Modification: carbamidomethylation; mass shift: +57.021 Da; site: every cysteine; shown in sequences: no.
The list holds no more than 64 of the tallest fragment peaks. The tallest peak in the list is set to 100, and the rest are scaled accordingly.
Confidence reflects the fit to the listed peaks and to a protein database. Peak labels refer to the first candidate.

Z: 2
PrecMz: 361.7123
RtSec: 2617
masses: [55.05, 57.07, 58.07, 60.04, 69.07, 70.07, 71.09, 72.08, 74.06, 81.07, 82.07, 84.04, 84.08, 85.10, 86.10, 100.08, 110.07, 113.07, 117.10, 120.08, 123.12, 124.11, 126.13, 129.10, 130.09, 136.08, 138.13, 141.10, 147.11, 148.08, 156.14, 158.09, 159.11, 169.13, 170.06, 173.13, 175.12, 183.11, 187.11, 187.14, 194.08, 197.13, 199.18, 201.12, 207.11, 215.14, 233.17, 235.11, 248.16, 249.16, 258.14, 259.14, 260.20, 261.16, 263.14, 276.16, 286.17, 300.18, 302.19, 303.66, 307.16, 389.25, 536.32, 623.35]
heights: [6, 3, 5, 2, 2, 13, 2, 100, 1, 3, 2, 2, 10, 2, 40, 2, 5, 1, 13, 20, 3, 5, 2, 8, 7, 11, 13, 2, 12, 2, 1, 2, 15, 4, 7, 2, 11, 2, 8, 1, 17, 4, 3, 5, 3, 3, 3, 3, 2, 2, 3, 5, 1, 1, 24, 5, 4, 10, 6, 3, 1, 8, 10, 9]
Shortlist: none found

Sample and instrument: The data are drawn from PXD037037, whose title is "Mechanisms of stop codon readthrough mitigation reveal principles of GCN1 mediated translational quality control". Organisms in this study: Caenorhabditis elegans and Homo sapiens. For digestion, trypsin was used. Fragmentation: HCD; instrument: Q Exactive HF.